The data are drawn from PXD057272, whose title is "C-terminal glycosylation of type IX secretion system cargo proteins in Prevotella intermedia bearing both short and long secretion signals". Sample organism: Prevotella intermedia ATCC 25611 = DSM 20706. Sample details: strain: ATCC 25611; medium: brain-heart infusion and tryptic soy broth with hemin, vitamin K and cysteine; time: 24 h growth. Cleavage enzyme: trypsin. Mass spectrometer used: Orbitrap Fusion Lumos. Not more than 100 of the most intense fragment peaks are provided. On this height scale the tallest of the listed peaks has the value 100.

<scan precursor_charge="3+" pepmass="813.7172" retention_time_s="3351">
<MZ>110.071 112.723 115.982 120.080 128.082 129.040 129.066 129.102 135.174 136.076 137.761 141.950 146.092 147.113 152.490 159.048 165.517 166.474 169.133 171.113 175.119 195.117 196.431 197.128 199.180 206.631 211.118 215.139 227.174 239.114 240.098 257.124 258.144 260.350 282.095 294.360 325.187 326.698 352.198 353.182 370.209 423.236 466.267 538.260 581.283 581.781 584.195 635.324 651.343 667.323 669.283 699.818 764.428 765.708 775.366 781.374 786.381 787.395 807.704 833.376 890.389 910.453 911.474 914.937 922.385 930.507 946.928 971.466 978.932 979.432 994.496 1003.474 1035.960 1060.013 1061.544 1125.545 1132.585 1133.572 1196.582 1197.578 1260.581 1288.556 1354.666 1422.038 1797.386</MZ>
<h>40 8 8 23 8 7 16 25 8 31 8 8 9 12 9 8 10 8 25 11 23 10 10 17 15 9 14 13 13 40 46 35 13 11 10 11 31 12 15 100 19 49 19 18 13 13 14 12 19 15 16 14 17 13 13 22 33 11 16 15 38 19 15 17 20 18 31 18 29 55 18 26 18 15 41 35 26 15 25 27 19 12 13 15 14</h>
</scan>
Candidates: {"QQLLLDDSEHAMM(ox)M(ox)LLDFTR": "moderate, 65%", "QQLLLDDSEHAM(ox)MM(ox)LLDFTR": "very weak, 30%"}
Measured neutral mass: 2438.130 Da
Assignments (first sequence): 353.18 b_3-NH3 | 979.43 y_16^2+ isotope | 423.24 y_3 | 240.10 b_2-NH3 | 110.07 imm(H) | 239.11 b_2-H2O | 890.39 y_15-CH4SO^2+ | 257.12 b_2 | 1125.55 y_9-CH4SO | 946.93 y_16-CH4SO^2+ | 978.93 y_16^2+ | 1197.58 y_10-CH4SO isotope | 1196.58 y_10-CH4SO | 120.08 imm(F) | 175.12 y_1 | 922.39 y_15^2+ | 370.21 b_3 | 1260.58 y_10 | 466.27 b_4-NH3 | 651.34 y_5 | 538.26 y_4 | 994.50 y_8-CH4SO | 764.43 y_6 | 807.70 precursor-H2O^3+ | 911.47 y_7 | 352.20 b_3-H2O | 581.78 b_10-NH3^2+ | 581.28 b_10-H2O^2+